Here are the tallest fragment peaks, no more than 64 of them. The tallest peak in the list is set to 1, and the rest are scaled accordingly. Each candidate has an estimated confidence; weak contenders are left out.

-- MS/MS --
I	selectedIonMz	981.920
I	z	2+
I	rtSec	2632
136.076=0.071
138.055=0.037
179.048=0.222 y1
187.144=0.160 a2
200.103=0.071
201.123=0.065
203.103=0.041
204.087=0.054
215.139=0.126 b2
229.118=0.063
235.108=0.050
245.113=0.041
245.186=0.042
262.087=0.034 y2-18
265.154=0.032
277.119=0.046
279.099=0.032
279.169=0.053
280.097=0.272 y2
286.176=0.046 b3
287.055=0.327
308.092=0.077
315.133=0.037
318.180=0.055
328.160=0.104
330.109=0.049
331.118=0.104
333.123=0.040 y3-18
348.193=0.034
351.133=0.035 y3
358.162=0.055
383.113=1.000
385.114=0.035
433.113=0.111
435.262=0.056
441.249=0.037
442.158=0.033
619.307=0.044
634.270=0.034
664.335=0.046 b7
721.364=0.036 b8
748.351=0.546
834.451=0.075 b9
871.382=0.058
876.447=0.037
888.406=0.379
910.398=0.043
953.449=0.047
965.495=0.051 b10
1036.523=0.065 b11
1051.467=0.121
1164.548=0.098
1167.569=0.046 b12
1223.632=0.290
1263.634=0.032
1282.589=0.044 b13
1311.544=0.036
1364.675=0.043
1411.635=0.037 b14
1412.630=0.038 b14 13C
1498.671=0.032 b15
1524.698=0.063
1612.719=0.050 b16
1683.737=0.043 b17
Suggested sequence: TIASPGHGIMAMDESNATC[Carbamidomethyl] 99%
Chemical formula: C78H127N23O30S3
Matched intensity: 24%
Observed mass: 1961.825 Da
Specificity: one end was not made by the enzyme

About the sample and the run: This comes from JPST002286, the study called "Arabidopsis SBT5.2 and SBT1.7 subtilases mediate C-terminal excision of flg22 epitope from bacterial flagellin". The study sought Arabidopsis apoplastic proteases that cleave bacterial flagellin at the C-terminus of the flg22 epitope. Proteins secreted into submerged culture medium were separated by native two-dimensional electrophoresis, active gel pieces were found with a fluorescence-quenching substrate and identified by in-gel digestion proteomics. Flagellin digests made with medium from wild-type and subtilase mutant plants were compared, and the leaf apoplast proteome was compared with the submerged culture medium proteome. The peptides result from digestion with trypsin. How were the spectra acquired? On Q Exactive, using HCD.